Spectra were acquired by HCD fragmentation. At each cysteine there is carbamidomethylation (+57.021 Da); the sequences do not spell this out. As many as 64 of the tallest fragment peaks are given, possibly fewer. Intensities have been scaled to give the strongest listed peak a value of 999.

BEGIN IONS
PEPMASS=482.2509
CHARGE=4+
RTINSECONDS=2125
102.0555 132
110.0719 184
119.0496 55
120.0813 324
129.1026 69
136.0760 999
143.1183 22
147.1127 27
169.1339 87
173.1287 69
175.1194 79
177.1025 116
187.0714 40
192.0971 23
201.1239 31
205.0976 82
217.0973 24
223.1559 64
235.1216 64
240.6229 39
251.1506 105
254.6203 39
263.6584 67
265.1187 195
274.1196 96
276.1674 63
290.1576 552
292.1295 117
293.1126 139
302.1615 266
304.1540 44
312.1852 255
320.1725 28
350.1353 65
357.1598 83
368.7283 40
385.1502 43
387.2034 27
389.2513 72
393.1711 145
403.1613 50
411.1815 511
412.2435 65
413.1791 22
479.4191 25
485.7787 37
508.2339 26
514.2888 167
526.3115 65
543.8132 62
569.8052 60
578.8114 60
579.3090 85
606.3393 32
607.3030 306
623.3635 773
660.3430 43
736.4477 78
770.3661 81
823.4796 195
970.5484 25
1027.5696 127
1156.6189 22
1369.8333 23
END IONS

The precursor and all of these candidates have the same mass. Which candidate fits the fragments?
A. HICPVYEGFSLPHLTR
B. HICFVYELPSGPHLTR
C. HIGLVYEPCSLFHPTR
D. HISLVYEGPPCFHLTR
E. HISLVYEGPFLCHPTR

Pick A, HICPVYEGFSLPHLTR. Tally of matched b and y ions: 25 for A, 9 for B, 3 for C, 7 for D and 4 for E.

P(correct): 99%
Interpreted peaks:
- 102.0555: E immonium
- 110.0719: H immonium
- 120.0813: F immonium
- 136.0760: Y immonium
- 173.1287: int. SL-CO
- 175.1194: y1
- 177.1025: int. GF-CO
- 187.0714: int. EG
- 201.1239: int. SL
- 205.0976: int. GF
- 223.1559: a2
- 235.1216: int. PH
- 251.1506: b2
- 254.6203: b4 2+
- 263.6584: y4 2+
- 265.1187: int. YE-CO
- 274.1196: int. GFS-H2O
- 276.1674: y2
- 292.1295: int. GFS
- 293.1126: int. YE
- 304.1540: b5 2+
- 312.1852: y5 2+
- 350.1353: int. YEG
- 357.1598: int. CPV
- 368.7283: y6 2+
- 389.2513: y3
- 393.1711: b3-H2O
- 411.1815: b3
- 412.2435: y7 2+
- 485.7787: y8 2+
- 508.2339: b4
- 514.2888: y9 2+
- 526.3115: y4
- 569.8052: y10-H2O 2+
- 578.8114: y10 2+
- 579.3090: a5
- 606.3393: y5-NH3
- 607.3030: b5
- 623.3635: y5
- 660.3430: y11 2+
- 736.4477: y6
- 770.3661: b6
- 823.4796: y7
- 970.5484: y8
- 1027.5696: y9
- 1156.6189: y10